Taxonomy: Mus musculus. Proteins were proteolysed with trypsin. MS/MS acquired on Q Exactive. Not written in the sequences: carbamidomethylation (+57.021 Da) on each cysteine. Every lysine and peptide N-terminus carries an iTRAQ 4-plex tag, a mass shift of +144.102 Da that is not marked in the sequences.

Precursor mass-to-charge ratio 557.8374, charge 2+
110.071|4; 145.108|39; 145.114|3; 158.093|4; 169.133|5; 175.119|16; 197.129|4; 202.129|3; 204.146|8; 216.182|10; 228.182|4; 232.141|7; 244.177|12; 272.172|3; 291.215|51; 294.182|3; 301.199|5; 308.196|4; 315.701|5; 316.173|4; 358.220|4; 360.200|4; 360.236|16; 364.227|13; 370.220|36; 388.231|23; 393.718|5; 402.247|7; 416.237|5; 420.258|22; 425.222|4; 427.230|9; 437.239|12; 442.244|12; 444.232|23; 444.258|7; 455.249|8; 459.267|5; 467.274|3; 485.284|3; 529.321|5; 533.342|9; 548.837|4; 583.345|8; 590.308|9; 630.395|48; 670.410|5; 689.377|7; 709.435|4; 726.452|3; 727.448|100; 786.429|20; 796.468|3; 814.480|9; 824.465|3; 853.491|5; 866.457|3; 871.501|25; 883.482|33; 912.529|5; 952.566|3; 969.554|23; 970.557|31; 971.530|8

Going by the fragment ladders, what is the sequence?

At charge 2+, a precursor m/z of 557.8374 gives a neutral mass of 1113.660 Da.

y ions, from the C-terminus, starting at water plus a proton (19.018):
y1 291.215: +272.197 = K(+144.10)
y2 420.258: +129.043 = E
y3 533.342: +113.084 = L/I
y4 630.395: +97.053 = P
y5 727.448: +97.053 = P
y6 814.480: +87.032 = S
y7 871.501: +57.021 = G
Last y -> MH+ (whole peptide): 243.17 = V with the terminal +144.10

From a start of one proton (1.007), the b ions read from the N-terminal end:
b1 244.177: +243.170 = V with the terminal +144.10
b2 301.199: +57.022 = G
b3 388.231: +87.032 = S
b4 485.284: +97.053 = P
b(n) 824.465: +339.181 = an unresolved gap
Delta (MH+ - H2O - last b): 272.19 = K(+144.10)

The spectrum matches VGSPPLEK, whose calculated mass is 1113.664 Da. Caveat: nothing in these steps tells L from I.

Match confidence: confident
Peak annotations:
* 727.448 = y5
* 291.215 = y1
* 630.395 = y4
* 145.108 = whole tag
* 370.220 = b3-H2O
* 871.501 = y7
* 388.231 = b3
* 420.258 = y2
* 360.236 = a3
* 364.227 = y5++
* 437.239 = int(PPLE)
* 244.177 = b1
* 216.182 = a1
* 814.480 = y6
* 533.342 = y3
* 402.247 = y2-H2O
* 315.701 = y4++
* 301.199 = b2
* 853.491 = y7-H2O
* 548.837 = precursor-H2O++
* 709.435 = y5-H2O
* 308.196 = int(PPL)
* 824.465 = b7
* 485.284 = b4
* 467.274 = b4-H2O
* 796.468 = y6-H2O